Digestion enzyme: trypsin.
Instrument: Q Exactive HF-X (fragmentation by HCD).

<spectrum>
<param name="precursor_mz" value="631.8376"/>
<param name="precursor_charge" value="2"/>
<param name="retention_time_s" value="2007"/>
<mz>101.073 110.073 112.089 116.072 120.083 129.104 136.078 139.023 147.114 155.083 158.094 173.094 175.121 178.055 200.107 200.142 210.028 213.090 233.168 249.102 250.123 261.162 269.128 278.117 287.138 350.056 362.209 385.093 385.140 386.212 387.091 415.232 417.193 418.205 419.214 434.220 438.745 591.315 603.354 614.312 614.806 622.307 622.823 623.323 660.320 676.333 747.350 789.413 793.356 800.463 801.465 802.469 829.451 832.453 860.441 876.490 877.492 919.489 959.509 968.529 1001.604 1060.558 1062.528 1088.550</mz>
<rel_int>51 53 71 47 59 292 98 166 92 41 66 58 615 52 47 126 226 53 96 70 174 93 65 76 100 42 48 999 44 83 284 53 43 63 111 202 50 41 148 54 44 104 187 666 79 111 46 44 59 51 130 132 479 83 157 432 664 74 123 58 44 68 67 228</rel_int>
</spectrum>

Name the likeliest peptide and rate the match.
ETLSTQLQSQK (confidence 90%)

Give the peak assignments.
{"immonium Q": 101.073, "y1-18": 129.104, "y1": 147.114, "b2-18": 213.090, "y3": 362.209, "y5": 603.354, "prec-18^2+": 622.823, "prec-17^2+": 623.323, "b6": 660.320, "y7": 832.453, "y8": 919.489}

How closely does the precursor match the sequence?
Against the calculated m/z of 631.8330, the error is +7.3 ppm.

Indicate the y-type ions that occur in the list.
y1, y3, y5, y7 and y8.

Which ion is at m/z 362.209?
You are looking at y3 at m/z 362.209, which corresponds to the last 3 residues (SQK), charge 1+.